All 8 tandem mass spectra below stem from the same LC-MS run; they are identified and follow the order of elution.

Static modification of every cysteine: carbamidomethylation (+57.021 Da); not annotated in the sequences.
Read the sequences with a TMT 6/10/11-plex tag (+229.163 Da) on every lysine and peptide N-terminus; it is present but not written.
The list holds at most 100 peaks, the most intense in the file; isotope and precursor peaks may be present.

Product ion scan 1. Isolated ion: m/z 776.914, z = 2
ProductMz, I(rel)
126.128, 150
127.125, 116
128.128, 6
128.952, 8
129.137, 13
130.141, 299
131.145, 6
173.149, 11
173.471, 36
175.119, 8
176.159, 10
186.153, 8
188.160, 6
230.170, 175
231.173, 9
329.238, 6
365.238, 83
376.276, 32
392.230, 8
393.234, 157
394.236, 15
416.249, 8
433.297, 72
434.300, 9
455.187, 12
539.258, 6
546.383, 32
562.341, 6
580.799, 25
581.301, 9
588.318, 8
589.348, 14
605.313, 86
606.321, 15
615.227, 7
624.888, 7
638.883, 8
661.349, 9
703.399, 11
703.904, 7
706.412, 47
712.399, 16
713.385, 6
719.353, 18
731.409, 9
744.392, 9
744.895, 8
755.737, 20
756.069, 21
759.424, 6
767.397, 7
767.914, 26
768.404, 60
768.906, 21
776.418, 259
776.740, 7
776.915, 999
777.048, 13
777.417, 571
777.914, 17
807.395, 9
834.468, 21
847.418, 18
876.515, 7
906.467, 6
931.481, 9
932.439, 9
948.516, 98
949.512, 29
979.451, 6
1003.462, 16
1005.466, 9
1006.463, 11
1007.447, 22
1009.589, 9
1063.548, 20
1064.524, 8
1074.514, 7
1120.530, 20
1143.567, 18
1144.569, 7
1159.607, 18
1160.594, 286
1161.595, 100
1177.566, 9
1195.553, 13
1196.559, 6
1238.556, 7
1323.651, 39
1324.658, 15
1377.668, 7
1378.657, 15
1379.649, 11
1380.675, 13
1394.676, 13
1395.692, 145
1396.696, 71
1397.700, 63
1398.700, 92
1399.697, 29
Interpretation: YPDNQCLGK (prob. 0.99)
Chemical formula: C62[13C]8H111N15[15N]2O20S | Theoretical neutral mass: 1551.8121 Da | Protein: Long-chain-fatty-acid--CoA ligase (CHLRE_13g566650v5, A0A2K3CZB0) | Residues: 58-66 | Precursor neutral mass: 1551.813 Da
Explained peaks:
| m/z | ion |
|---|---|
| 126.128 | reporter ion |
| 127.125 | reporter ion |
| 128.128 | reporter ion |
| 129.137 | reporter ion |
| 130.141 | reporter ion |
| 131.145 | reporter ion |
| 230.170 | whole tag |
| 231.173 | whole tag isotope |
| 365.238 | a1 |
| 376.276 | y1 |
| 393.234 | b1 |
| 394.236 | b1 isotope |
| 433.297 | y2 |
| 434.300 | y2 isotope |
| 455.187 | int PDNQ |
| 546.383 | y3 |
| 580.799 | y8^2 |
| 581.301 | y8^2 isotope |
| 605.313 | b3 |
| 606.321 | b3 isotope |
| 706.412 | y4 |
| 719.353 | b4 |
| 767.914 | parent-H2O^2 |
| 768.404 | parent-NH3^2 |
| 768.906 | parent-NH3^2 isotope |
| 776.915 | parent^2 |
| 777.417 | parent^2 isotope |
| 777.914 | parent^2 2nd isotope |
| 834.468 | y5 |
| 847.418 | b5 |
| 931.481 | y6-NH3 |
| 948.516 | y6 |
| 949.512 | y6 isotope |
| 979.451 | a6 |
| 1007.447 | b6 |
| 1063.548 | y7 |
| 1120.530 | b7 |
| 1143.567 | y8-NH3 |
| 1144.569 | y8-NH3 isotope |
| 1160.594 | y8 |
| 1161.595 | y8 isotope |

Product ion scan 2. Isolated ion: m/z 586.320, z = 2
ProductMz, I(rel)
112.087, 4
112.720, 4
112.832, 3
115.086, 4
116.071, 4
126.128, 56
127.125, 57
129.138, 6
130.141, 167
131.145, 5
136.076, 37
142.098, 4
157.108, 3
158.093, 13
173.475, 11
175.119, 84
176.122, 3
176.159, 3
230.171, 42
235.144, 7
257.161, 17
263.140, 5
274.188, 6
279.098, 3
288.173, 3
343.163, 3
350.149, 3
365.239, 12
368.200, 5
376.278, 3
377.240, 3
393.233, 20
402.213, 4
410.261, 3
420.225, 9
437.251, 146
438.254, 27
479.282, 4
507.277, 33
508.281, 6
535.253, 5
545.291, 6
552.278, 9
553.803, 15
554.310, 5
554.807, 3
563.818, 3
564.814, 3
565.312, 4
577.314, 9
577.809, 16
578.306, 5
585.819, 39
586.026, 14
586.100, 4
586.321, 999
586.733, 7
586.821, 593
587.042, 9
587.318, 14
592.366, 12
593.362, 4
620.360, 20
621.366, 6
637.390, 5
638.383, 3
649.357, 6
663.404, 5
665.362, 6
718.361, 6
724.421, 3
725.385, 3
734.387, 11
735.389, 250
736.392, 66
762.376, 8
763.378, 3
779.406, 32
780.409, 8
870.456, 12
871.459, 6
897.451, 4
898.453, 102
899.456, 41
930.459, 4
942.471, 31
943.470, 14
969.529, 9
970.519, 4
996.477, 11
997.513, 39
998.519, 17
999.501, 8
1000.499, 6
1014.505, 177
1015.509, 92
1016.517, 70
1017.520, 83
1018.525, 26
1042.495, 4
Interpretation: YNIDYVR (prob. 0.99)
Chemical formula: C51[13C]4H83N12[15N]O15 | Theoretical neutral mass: 1170.6236 Da | Protein: GH16 domain-containing protein (CHLRE_02g115950v5, A0A2K3E3A1) | Residues: 314-320 | Precursor neutral mass: 1170.625 Da
Explained peaks:
| m/z | ion |
|---|---|
| 112.087 | Imm-R-NH3 |
| 126.128 | reporter ion |
| 127.125 | reporter ion |
| 129.138 | reporter ion |
| 130.141 | reporter ion |
| 131.145 | reporter ion |
| 136.076 | Imm-Y |
| 157.108 | y1-H2O |
| 158.093 | y1-NH3 |
| 175.119 | y1 |
| 176.122 | y1 isotope |
| 230.171 | whole tag |
| 235.144 | int YV-CO |
| 257.161 | y2-NH3 |
| 263.140 | int YV |
| 274.188 | y2 |
| 279.098 | int DY |
| 343.163 | int NID |
| 365.239 | a1 |
| 393.233 | b1 |
| 420.225 | y3-NH3 |
| 437.251 | y3 |
| 438.254 | y3 isotope |
| 479.282 | a2 |
| 507.277 | b2 |
| 508.281 | b2 isotope |
| 535.253 | y4-NH3 |
| 552.278 | y4 |
| 577.314 | parent-H2O^2 |
| 577.809 | parent-NH3^2 |
| 578.306 | parent-NH3^2 isotope |
| 586.321 | parent^2 |
| 586.821 | parent^2 isotope |
| 587.318 | parent^2 2nd isotope |
| 592.366 | a3 |
| 620.360 | b3 |
| 621.366 | b3 isotope |
| 665.362 | y5 |
| 718.361 | b4-NH3 |
| 735.389 | b4 |
| 736.392 | b4 isotope |
| 762.376 | y6-NH3 |
| 763.378 | y6-NH3 isotope |
| 779.406 | y6 |
| 780.409 | y6 isotope |
| 870.456 | a5 |
| 871.459 | a5 isotope |
| 898.453 | b5 |
| 899.456 | b5 isotope |
| 969.529 | a6 |
| 997.513 | b6 |
| 998.519 | b6 isotope |

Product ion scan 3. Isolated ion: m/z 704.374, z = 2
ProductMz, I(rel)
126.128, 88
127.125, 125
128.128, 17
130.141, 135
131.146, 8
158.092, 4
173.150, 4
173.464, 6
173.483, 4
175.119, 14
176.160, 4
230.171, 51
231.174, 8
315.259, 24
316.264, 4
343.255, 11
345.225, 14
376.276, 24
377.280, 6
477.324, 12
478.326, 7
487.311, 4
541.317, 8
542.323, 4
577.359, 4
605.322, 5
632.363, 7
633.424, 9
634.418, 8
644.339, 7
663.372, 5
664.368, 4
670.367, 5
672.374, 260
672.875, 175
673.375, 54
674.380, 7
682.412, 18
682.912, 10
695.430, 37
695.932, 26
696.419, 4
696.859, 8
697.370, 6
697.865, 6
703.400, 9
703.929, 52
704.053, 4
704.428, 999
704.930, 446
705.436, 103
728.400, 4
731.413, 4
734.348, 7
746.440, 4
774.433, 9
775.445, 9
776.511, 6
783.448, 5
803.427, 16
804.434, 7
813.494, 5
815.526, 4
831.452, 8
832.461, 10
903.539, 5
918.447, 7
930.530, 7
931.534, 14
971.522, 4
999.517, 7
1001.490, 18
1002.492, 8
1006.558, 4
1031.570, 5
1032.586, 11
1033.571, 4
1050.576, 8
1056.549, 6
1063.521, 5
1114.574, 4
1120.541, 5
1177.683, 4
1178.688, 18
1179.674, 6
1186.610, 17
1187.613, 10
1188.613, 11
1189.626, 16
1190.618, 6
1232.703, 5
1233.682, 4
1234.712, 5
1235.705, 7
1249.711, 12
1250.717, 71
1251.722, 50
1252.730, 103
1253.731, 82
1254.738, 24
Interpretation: IM(ox)DELSEGLR (prob. 0.90)
Chemical formula: C56[13C]4H103N14[15N]O21S | Theoretical neutral mass: 1406.7278 Da | Protein: alanine--glyoxylate transaminase (CHLRE_06g294650v5, A8JFJ2) | Residues: 89-98 | Precursor neutral mass: 1406.733 Da
Explained peaks:
| m/z | ion |
|---|---|
| 126.128 | reporter ion |
| 127.125 | reporter ion |
| 128.128 | reporter ion |
| 130.141 | reporter ion |
| 131.146 | reporter ion |
| 158.092 | y1-NH3 |
| 175.119 | y1 |
| 230.171 | whole tag |
| 231.174 | whole tag isotope |
| 315.259 | a1 |
| 316.264 | a1 isotope |
| 343.255 | b1 |
| 345.225 | y3 |
| 541.317 | b3-CH4SO |
| 542.323 | b3-CH4SO isotope |
| 605.322 | b3 |
| 670.367 | b4-CH4SO |
| 672.374 | parent-CH4SO^2 |
| 672.875 | parent-CH4SO^2 isotope |
| 673.375 | parent-CH4SO^2 2nd isotope |
| 783.448 | b5-CH4SO |
| 803.427 | y7 |
| 804.434 | y7 isotope |
| 918.447 | y8 |
| 999.517 | b7-CH4SO |
| 1001.490 | y9-CH4SO |
| 1002.492 | y9-CH4SO isotope |
| 1056.549 | b8-CH4SO |
| 1063.521 | b7 |
| 1120.541 | b8 |

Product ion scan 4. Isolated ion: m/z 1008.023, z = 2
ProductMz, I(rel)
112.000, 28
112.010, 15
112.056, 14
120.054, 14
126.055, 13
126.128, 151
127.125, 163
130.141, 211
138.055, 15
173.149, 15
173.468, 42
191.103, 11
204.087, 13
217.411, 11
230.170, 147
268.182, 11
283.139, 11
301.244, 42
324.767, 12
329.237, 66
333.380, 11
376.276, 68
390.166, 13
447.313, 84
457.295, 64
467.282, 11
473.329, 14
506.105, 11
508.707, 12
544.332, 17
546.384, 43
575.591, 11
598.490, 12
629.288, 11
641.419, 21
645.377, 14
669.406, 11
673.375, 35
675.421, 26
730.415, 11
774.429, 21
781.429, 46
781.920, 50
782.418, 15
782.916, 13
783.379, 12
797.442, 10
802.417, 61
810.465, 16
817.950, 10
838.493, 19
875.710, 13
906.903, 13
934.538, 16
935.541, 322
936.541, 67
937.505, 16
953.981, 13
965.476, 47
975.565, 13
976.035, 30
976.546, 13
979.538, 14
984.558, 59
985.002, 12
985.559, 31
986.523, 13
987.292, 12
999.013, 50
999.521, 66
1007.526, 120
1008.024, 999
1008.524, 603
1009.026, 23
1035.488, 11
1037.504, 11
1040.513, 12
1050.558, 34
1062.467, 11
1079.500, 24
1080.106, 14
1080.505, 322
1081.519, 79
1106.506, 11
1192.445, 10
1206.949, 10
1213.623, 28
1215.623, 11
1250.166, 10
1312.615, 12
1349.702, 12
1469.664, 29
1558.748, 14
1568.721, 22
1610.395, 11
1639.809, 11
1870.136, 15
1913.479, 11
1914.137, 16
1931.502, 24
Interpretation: VQSEEYDPYEVAK (prob. 0.99)
Chemical formula: C85[13C]8H141N17[15N]2O30 | Theoretical neutral mass: 2014.0301 Da | Protein: Eukaryotic translation initiation factor 3 subunit B (CHLRE_03g190100v5, A8IRV6) | Residues: 2-14 | Precursor neutral mass: 2014.031 Da
Explained peaks:
| m/z | ion |
|---|---|
| 126.128 | reporter ion |
| 127.125 | reporter ion |
| 130.141 | reporter ion |
| 230.170 | whole tag |
| 301.244 | a1 |
| 329.237 | b1 |
| 376.276 | y1 |
| 390.166 | int PYE |
| 447.313 | y2 |
| 457.295 | b2 |
| 544.332 | b3 |
| 546.384 | y3 |
| 645.377 | a4 |
| 673.375 | b4 |
| 675.421 | y4 |
| 802.417 | b5 |
| 838.493 | y5 |
| 935.541 | y6 |
| 936.541 | y6 isotope |
| 965.476 | b6 |
| 999.013 | parent-H2O^2 |
| 999.521 | parent-H2O^2 isotope |
| 1008.024 | parent^2 |
| 1008.524 | parent^2 isotope |
| 1009.026 | parent^2 2nd isotope |
| 1050.558 | y7 |
| 1080.505 | b7 |
| 1213.623 | y8 |
| 1469.664 | b10 |
| 1558.748 | y11 |
| 1568.721 | b11 |

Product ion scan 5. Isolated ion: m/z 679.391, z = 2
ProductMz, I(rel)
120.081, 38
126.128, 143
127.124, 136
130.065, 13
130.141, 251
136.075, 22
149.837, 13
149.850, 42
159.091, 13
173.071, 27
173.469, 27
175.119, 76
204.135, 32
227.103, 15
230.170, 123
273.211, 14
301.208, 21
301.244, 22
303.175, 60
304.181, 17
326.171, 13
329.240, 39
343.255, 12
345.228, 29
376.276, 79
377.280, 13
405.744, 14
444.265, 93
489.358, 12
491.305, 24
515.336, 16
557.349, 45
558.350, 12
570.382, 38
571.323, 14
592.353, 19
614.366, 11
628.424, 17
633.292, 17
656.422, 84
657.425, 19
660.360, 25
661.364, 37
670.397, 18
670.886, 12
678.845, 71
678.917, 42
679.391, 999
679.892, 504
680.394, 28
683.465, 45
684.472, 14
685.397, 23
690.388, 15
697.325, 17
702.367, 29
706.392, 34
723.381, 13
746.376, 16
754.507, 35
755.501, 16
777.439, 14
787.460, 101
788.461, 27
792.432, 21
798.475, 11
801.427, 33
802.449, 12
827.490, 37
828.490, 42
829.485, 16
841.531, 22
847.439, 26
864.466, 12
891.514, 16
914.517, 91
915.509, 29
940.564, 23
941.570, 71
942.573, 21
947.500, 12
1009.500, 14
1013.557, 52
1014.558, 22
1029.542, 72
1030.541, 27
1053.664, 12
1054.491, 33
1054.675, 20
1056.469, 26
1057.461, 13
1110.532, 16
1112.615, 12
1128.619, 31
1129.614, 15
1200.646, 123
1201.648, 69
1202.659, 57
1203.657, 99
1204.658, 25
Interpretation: VDLVMPEVAR (prob. 0.99)
Chemical formula: C57[13C]4H105N14[15N]O17S | Theoretical neutral mass: 1356.7638 Da | Protein: 1-phosphatidylinositol 4-kinase (CHLRE_05g245550v5, A0A2K3DS70) | Residues: 75-84 | Precursor neutral mass: 1356.767 Da
Explained peaks:
| m/z | ion |
|---|---|
| 126.128 | reporter ion |
| 127.124 | reporter ion |
| 130.141 | reporter ion |
| 175.119 | y1 |
| 230.170 | whole tag |
| 301.244 | a1 |
| 326.171 | int PEV |
| 329.240 | b1 |
| 345.228 | y3 |
| 444.265 | b2 |
| 557.349 | b3 |
| 558.350 | b3 isotope |
| 571.323 | y5 |
| 628.424 | a4 |
| 656.422 | b4 |
| 657.425 | b4 isotope |
| 670.397 | parent-H2O^2 |
| 670.886 | parent-NH3^2 |
| 679.391 | parent^2 |
| 679.892 | parent^2 isotope |
| 680.394 | parent^2 2nd isotope |
| 702.367 | y6 |
| 787.460 | b5 |
| 788.461 | b5 isotope |
| 801.427 | y7 |
| 914.517 | y8 |
| 1013.557 | b7 |
| 1014.558 | b7 isotope |
| 1029.542 | y9 |
| 1030.541 | y9 isotope |
| 1112.615 | b8 |

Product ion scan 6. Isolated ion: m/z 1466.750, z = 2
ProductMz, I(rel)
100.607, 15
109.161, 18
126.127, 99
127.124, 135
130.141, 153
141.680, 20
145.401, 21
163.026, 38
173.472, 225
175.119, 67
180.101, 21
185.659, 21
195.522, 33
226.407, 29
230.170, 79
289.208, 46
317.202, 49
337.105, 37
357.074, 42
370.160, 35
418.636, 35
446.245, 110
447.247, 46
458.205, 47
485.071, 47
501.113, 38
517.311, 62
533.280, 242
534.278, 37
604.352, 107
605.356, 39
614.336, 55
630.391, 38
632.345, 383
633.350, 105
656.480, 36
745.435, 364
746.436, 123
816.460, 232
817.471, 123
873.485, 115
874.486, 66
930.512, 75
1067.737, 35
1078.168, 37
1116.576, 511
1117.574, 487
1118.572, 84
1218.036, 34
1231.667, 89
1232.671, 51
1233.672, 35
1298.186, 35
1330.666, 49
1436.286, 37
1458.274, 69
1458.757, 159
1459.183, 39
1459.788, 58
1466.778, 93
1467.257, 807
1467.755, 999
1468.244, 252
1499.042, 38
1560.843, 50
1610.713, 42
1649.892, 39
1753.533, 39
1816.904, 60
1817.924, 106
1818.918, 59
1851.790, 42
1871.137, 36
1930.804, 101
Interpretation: SESVIAGGADPCTGAVSESANLLSALAR (prob. 0.90)
Chemical formula: C119[13C]4H207N34[15N]O45S | Theoretical neutral mass: 2931.4811 Da | Protein: Uncharacterized protein (CHLRE_07g321400v5, A0A2K3DJ22) | Residues: 1746-1773 | Precursor neutral mass: 2931.485 Da
Explained peaks:
| m/z | ion |
|---|---|
| 126.127 | reporter ion |
| 127.124 | reporter ion |
| 130.141 | reporter ion |
| 175.119 | y1 |
| 230.170 | whole tag |
| 289.208 | a1 |
| 317.202 | b1 |
| 446.245 | b2 |
| 447.247 | b2 isotope |
| 517.311 | y5 |
| 533.280 | b3 |
| 534.278 | b3 isotope |
| 604.352 | a4 |
| 605.356 | a4 isotope |
| 614.336 | b4-H2O |
| 630.391 | y6 |
| 632.345 | b4 |
| 633.350 | b4 isotope |
| 745.435 | b5 |
| 746.436 | b5 isotope |
| 816.460 | b6 |
| 817.471 | b6 isotope |
| 873.485 | b7 |
| 874.486 | b7 isotope |
| 930.512 | b8 |
| 1116.576 | b10 |
| 1117.574 | b10 isotope |
| 1118.572 | b10 2nd isotope |
| 1231.667 | y12 |
| 1232.671 | y12 isotope |
| 1233.672 | y12 2nd isotope |
| 1816.904 | y18 |

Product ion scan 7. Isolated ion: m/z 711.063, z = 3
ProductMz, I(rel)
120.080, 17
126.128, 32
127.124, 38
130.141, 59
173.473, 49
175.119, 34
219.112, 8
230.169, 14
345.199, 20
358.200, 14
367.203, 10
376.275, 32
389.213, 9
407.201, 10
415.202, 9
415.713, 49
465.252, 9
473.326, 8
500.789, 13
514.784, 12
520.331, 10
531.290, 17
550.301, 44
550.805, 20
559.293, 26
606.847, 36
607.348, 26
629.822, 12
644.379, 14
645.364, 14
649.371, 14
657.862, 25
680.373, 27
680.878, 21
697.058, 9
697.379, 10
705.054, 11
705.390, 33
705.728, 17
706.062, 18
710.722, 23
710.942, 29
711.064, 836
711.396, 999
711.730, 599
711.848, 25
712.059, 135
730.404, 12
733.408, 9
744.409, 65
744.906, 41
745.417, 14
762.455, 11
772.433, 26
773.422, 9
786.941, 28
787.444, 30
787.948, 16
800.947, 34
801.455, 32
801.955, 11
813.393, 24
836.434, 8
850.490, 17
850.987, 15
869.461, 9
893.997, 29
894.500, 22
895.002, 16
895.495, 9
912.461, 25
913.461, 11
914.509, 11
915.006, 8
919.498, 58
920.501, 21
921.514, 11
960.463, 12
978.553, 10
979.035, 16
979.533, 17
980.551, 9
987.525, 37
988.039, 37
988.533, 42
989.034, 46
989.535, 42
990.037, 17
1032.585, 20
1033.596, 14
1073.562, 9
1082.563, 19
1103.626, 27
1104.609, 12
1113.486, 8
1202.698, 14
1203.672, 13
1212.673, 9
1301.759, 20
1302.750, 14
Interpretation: DVDRDVVAIFQLVQER (prob. 0.99)
Chemical formula: C91[13C]4H156N25[15N]O29 | Theoretical neutral mass: 2130.1636 Da | Protein: Ferroxidase-like protein (FOX1, Q8LL91) | Residues: 279-294 | Precursor neutral mass: 2130.167 Da
Explained peaks:
| m/z | ion |
|---|---|
| 120.080 | Imm-F |
| 126.128 | reporter ion |
| 127.124 | reporter ion |
| 130.141 | reporter ion |
| 175.119 | y1 |
| 230.169 | whole tag |
| 345.199 | b1 |
| 358.200 | b4^2 |
| 407.201 | b5-NH3^2 |
| 415.202 | y3-NH3 |
| 415.713 | b5^2 |
| 465.252 | b6^2 |
| 514.784 | b7^2 |
| 531.290 | y4 |
| 550.301 | b8^2 |
| 550.805 | b8^2 isotope |
| 559.293 | b3 |
| 606.847 | b9^2 |
| 607.348 | b9^2 isotope |
| 644.379 | y5 |
| 680.373 | b10^2 |
| 680.878 | b10^2 isotope |
| 697.379 | b4-H2O |
| 705.054 | parent-H2O^3 |
| 705.390 | parent-NH3^3 |
| 705.728 | parent-NH3^3 isotope |
| 706.062 | parent-NH3^3 2nd isotope |
| 711.064 | parent^3 |
| 711.396 | parent^3 isotope |
| 711.730 | parent^3 2nd isotope |
| 712.059 | parent^3 3rd isotope |
| 744.409 | b11^2 |
| 744.906 | b11^2 isotope |
| 772.433 | y6 |
| 786.941 | y13^2 |
| 787.444 | y13^2 isotope |
| 787.948 | y13^2 2nd isotope |
| 800.947 | b12^2 |
| 801.455 | b12^2 isotope |
| 801.955 | b12^2 2nd isotope |
| 813.393 | b5-NH3 |
| 850.490 | b13^2 |
| 850.987 | b13^2 isotope |
| 893.997 | y15^2 |
| 894.500 | y15^2 isotope |
| 895.002 | y15^2 2nd isotope |
| 912.461 | b6-NH3 |
| 913.461 | b6-NH3 isotope |
| 914.509 | b14^2 |
| 915.006 | b14^2 isotope |
| 919.498 | y7 |
| 920.501 | y7 isotope |
| 979.035 | b15^2 |
| 979.533 | b15^2 isotope |
| 1032.585 | y8 |
| 1033.596 | y8 isotope |
| 1082.563 | b8-NH3 |
| 1103.626 | y9 |
| 1202.698 | y10 |
| 1212.673 | b9 |
| 1301.759 | y11 |

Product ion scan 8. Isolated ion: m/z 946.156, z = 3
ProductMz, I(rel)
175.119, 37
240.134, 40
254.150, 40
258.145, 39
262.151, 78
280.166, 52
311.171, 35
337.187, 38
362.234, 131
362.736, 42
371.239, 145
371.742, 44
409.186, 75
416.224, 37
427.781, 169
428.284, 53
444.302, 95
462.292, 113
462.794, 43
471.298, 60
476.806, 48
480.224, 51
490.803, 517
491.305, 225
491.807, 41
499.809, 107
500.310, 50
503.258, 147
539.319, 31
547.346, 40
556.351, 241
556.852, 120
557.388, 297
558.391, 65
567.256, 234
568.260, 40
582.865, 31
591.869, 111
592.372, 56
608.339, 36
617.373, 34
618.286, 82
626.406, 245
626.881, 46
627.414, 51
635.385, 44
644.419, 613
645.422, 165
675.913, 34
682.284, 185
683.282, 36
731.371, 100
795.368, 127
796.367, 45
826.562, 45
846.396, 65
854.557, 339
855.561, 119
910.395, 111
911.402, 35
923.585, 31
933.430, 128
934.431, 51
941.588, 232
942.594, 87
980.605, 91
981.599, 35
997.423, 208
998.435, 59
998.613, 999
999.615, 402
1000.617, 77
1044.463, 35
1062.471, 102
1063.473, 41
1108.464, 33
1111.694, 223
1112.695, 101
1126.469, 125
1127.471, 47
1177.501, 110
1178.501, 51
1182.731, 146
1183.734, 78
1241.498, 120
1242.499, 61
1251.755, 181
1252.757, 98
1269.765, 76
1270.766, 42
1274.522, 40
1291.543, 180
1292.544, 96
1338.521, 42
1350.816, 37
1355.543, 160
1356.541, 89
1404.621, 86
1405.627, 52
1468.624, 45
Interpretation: TIISPLSGLASVLNDESDLDSAM(ox)SR (prob. 0.99)
Chemical formula: C116[13C]4H203N30[15N]O45S | Theoretical neutral mass: 2835.4375 Da | Protein: Uncharacterized protein (CHLRE_02g090050v5, A0A2K3E167) | Residues: 362-386 | Precursor neutral mass: 2835.446 Da
Explained peaks:
| m/z | ion |
|---|---|
| 175.119 | y1 |
| 240.134 | int LSG-H2O |
| 258.145 | int LSG |
| 262.151 | y2 |
| 409.186 | y3 |
| 416.224 | y4-CH4SO |
| 444.302 | b2 |
| 480.224 | y4 |
| 503.258 | y5-CH4SO |
| 539.319 | int PLSGLA |
| 557.388 | b3 |
| 558.391 | b3 isotope |
| 567.256 | y5 |
| 568.260 | y5 isotope |
| 618.286 | y6-CH4SO |
| 626.406 | b4-H2O |
| 627.414 | b4-H2O isotope |
| 644.419 | b4 |
| 645.422 | b4 isotope |
| 682.284 | y6 |
| 683.282 | y6 isotope |
| 731.371 | y7-CH4SO |
| 795.368 | y7 |
| 796.367 | y7 isotope |
| 826.562 | a6 |
| 846.396 | y8-CH4SO |
| 854.557 | b6 |
| 855.561 | b6 isotope |
| 910.395 | y8 |
| 911.402 | y8 isotope |
| 923.585 | b7-H2O |
| 933.430 | y9-CH4SO |
| 934.431 | y9-CH4SO isotope |
| 941.588 | b7 |
| 942.594 | b7 isotope |
| 980.605 | b8-H2O |
| 981.599 | b8-H2O isotope |
| 997.423 | y9 |
| 998.435 | y9 isotope |
| 998.613 | b8 |
| 999.615 | b8 isotope |
| 1000.617 | b8 2nd isotope |
| 1062.471 | y10-CH4SO |
| 1063.473 | y10-CH4SO isotope |
| 1108.464 | y10-H2O |
| 1111.694 | b9 |
| 1112.695 | b9 isotope |
| 1126.469 | y10 |
| 1127.471 | y10 isotope |
| 1177.501 | y11-CH4SO |
| 1178.501 | y11-CH4SO isotope |
| 1182.731 | b10 |
| 1183.734 | b10 isotope |
| 1241.498 | y11 |
| 1242.499 | y11 isotope |
| 1251.755 | b11-H2O |
| 1252.757 | b11-H2O isotope |
| 1269.765 | b11 |
| 1270.766 | b11 isotope |
| 1291.543 | y12-CH4SO |
| 1292.544 | y12-CH4SO isotope |
| 1338.521 | y12-NH3 |
| 1350.816 | b12-H2O |
| 1355.543 | y12 |
| 1356.541 | y12 isotope |
| 1404.621 | y13-CH4SO |
| 1405.627 | y13-CH4SO isotope |
| 1468.624 | y13 |

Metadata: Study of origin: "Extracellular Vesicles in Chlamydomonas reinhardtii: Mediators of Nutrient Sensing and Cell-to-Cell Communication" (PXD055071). Sample species: Chlamydomonas reinhardtii. The sample: material: extracellular vesicles from culture medium. Cleaved with trypsin. The fragmentation method was HCD, and the measurements were made on Orbitrap Fusion.